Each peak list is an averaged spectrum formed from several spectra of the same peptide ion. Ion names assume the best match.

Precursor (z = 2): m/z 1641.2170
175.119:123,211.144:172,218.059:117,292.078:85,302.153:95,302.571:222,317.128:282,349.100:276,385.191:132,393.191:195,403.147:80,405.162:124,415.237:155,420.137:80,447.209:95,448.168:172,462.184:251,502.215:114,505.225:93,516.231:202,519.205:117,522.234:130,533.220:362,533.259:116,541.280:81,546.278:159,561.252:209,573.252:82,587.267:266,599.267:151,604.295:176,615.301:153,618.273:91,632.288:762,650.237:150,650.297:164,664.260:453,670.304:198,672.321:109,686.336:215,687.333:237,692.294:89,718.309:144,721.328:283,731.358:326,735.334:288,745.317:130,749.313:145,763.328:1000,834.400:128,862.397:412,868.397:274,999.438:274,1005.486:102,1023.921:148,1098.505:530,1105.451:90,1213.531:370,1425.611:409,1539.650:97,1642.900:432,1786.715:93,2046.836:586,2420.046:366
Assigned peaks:
  175.119 y1
  211.144 int. PL
  218.059 int. GC[Carbamidomethyl]
  292.078 int. C[Carbamidomethyl]M
  302.153 int. AMV
  317.128 b3
  349.100 int. GC[Carbamidomethyl]M
  393.191 y3
  405.162 int. C[Carbamidomethyl]ML
  415.237 int. LAMV
  447.209 int. MLAM
  448.168 b4
  462.184 int. GC[Carbamidomethyl]ML
  522.234 y4
  533.259 a5
  561.252 b5
  604.295 a6
  632.288 b6
  650.297 y5
  721.328 y6
  735.334 a7
  745.317 b7-H2O
  763.328 b7
  834.400 a8
  862.397 b8
  868.397 y7
  999.438 y8
  1023.921 y17 2+
  1098.505 y9
  1105.451 y18 2+
  1213.531 y10
  1425.611 y12
  1539.650 y13
  1786.715 y15
  2046.836 y17
  2420.046 y20
What it could be:
* VGC[Carbamidomethyl]MLAMVPLYPYSC[Carbamidomethyl]NPDDVMFAQESMR, probability 99%
Molecular formula: C141H217N35O43S6 | Theoretical neutral mass: 3280.4194 Da | Share of listed intensity explained: 65% | Protein's organism: Escherichia coli | Order not shown by the fragments: V1-C3, P9-L10, P12-Y13, S14-C15, P17-D18, S26-M27

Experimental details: Sample origin: Escherichia coli. Fragmentation = HCD.